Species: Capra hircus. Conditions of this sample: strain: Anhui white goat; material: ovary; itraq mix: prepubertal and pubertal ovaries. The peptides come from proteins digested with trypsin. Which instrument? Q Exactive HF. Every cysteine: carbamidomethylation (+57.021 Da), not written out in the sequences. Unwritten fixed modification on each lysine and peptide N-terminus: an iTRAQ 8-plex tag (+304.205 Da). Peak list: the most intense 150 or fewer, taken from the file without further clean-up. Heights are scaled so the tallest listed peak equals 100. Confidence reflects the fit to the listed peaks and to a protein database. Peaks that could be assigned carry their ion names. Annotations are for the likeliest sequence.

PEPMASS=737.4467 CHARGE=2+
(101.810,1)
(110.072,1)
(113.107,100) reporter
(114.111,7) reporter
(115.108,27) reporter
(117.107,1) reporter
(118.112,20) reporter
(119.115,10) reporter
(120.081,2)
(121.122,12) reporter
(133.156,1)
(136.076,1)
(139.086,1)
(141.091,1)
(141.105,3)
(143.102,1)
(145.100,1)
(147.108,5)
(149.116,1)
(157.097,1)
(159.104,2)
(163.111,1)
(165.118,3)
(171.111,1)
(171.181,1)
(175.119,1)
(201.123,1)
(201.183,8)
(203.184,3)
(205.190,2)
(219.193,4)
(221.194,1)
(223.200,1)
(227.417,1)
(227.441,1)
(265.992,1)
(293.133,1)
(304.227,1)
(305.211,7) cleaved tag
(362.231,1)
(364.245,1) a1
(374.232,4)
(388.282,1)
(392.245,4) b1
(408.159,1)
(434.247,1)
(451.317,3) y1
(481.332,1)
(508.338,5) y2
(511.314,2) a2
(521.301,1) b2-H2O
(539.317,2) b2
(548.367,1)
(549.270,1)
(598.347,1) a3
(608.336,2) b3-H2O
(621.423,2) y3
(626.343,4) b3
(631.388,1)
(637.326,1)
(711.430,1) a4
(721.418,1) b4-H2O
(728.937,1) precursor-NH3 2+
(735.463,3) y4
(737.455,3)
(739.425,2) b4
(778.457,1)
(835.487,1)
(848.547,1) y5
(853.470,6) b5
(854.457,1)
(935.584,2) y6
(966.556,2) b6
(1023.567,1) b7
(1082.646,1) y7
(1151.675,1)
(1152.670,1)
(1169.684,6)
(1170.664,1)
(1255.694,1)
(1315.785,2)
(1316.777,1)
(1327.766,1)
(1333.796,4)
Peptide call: SFSLNLGK [almost certain]
Mods: only the fixed ones; Formula: C53[13C]14H112N16[15N]2O18; Theoretical neutral mass: 1472.8812 Da; Precursor error: -1.6 ppm; Precursor neutral mass: 1472.879 Da; Stretches of unproven order: none